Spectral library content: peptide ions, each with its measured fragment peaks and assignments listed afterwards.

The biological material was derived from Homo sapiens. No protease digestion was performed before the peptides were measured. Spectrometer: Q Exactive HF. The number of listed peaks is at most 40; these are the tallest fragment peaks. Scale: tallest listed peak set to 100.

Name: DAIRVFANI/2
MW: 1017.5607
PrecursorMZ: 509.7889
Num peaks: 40
72.081 18 immonium V
74.060 3
84.045 8
84.081 24
86.097 100 immonium L/I
87.056 7 immonium N
88.040 3 a1
102.055 4
110.071 7
113.071 4
120.081 40 immonium F
129.102 29
132.102 10 y1
136.075 17
156.137 3
157.133 3
159.076 8 a2
162.067 3
173.128 3
183.149 4
185.164 3
187.070 3 b2
187.108 3
201.069 11
211.143 4
212.091 3
215.138 5
229.118 4 y2-NH3
243.132 3
422.990 5
456.255 4 b4
486.338 8
555.323 3 b5
697.428 8
702.392 6 b6
745.431 3 a7
773.432 6 b7
810.513 3
887.465 8 b8
888.457 11
Estimated confidence: 0.98

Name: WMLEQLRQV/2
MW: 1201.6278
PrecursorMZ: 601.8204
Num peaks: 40
84.045 28 immonium E-H2O
84.081 71
86.097 100 immonium L/I
101.071 10 immonium Q
102.055 25 immonium E
110.072 26
120.081 41
129.102 84
130.065 12
131.129 16
132.081 10
132.102 18
136.076 43
139.021 14
144.081 10
149.071 32
159.092 55 immonium W
170.060 26
173.092 20
201.087 11
210.149 13
218.100 22
242.128 12
244.214 12
290.132 31 a2
318.128 14 b2
321.181 13
337.212 14
339.193 12
355.222 9
387.084 48
515.329 9 y4
547.349 10
565.358 18
573.348 10
583.366 10
643.389 17 y5
772.432 24 y6
885.514 68 y7
1016.556 26 y8
Estimated confidence: 0.99

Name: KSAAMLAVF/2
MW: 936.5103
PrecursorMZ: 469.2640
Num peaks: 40
70.066 33
72.081 70 immonium V
84.045 9
84.081 35 immonium K-NH3
86.097 66 immonium L/I
98.097 18
101.071 8
102.055 6
102.092 6
104.053 4 immonium M
110.071 6
114.103 5
120.081 54 immonium F
129.102 19
131.129 9
132.102 13
136.075 6
156.113 5
159.091 5
166.086 43 y1
169.133 7
188.070 26
196.133 6
205.097 9
210.149 19
231.112 6
240.122 8
244.213 100
265.154 5 y2
323.197 8
337.212 15
354.237 12
452.273 5
489.246 5 b5
602.334 9 b6
634.166 23
659.163 6
673.369 13 b7
676.189 11
693.215 30
Estimated confidence: 0.98

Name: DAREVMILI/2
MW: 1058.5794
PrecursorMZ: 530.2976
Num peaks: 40
74.060 1
84.045 5 immonium E-H2O
84.081 17
86.096 100 immonium L/I
88.039 1 a1
89.060 3
101.071 1
102.055 2 immonium E
104.053 5 immonium M
110.071 4
115.086 2
120.080 11
129.102 18
132.101 14 y1
133.085 2
136.075 4
157.133 2
173.128 3
199.180 5
201.123 1
217.134 2
227.174 1 y2-H2O
245.184 7 y2
260.194 1
272.148 1
343.172 1 b3
472.211 1 b4
571.279 5 b5
587.298 2
672.381 1
674.326 4 a6
696.827 1
700.373 1
702.319 22 b6
711.169 1
785.460 1
787.411 11 a7
815.404 18 b7
900.490 3 a8
928.488 3 b8
Estimated confidence: 0.99

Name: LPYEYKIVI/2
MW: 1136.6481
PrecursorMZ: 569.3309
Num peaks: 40
84.045 8 immonium E-H2O
84.081 35 immonium K-NH3
86.097 100 immonium L/I
101.071 5
102.055 6 immonium E
104.053 7
110.072 6
120.081 14
129.102 57
132.102 14 y1
136.076 22 immonium Y
139.021 7
150.055 5
173.128 13
183.149 17 a2
185.165 7
201.123 8
202.053 5
211.144 9 b2
231.170 11 y2
233.128 20
260.196 6
261.123 11
292.165 12
293.112 8
367.077 5
368.081 7
388.700 5 b6-H2O^2
390.165 13 internal PYE
433.244 14
447.240 6
512.791 5 y8^2
534.294 6 internal EYKI
553.227 7 internal PYEY
633.359 5
681.324 8 internal PYEYK
697.353 8
776.401 5 b6-H2O
794.407 12 b6
796.423 7
Estimated confidence: 0.90
Could also be: YKYEIPLVL (0.05)

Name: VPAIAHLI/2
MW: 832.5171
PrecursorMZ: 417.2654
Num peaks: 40
58.066 13
70.065 100 immonium P
72.081 67 immonium V
84.081 13
86.097 99 immonium L/I
89.060 63
91.058 17
110.071 19 immonium H
119.049 15
120.080 10
129.102 11
131.129 6
133.085 24
140.143 7
141.102 16 internal PA-CO
169.096 17 internal PA
169.133 13 a2
197.128 8 b2
209.102 8 internal AH
244.212 11
245.185 8 y2
245.641 20
251.149 8 internal HL
282.180 6 internal PAI
302.183 11
311.188 11
322.186 15 internal IAH
346.973 17
367.729 34 y7^2
382.243 13 y3
393.223 11 internal AIAH
453.282 7 y4
462.281 8
490.275 28 internal PAIAH
506.307 9
566.365 10 y5
574.139 11
603.357 6 internal PAIAHL
637.402 15 y6
734.449 7 y7
Estimated confidence: 0.99